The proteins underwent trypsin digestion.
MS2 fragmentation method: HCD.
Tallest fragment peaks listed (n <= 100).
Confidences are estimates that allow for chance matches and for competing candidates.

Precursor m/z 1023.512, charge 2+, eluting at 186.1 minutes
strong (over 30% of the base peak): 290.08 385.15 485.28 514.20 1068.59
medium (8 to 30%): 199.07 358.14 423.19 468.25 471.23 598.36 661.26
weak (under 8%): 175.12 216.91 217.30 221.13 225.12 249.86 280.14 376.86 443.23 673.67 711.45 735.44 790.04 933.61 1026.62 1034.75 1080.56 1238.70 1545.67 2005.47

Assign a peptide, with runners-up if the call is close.
(pyro)-QLC(cam)EFFGIPMEILPNVR
Confidence: 99%
Other possibilities: none found

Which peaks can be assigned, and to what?
y(1) (175.12), y(4) (485.28), y(5) (598.36), y(6) (711.45), y(9) (1068.59), y(11) (1238.70), b(2) (225.12), b(3) (385.15), b(4) (514.20), b(5) (661.26), y(4)-17 (468.25), int(C(cam)E) (290.08), int(PME) (358.14), int(IPME) (471.23)

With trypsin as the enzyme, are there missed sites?
Missed sites: 0.

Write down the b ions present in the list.
b2, b3, b4 and b5.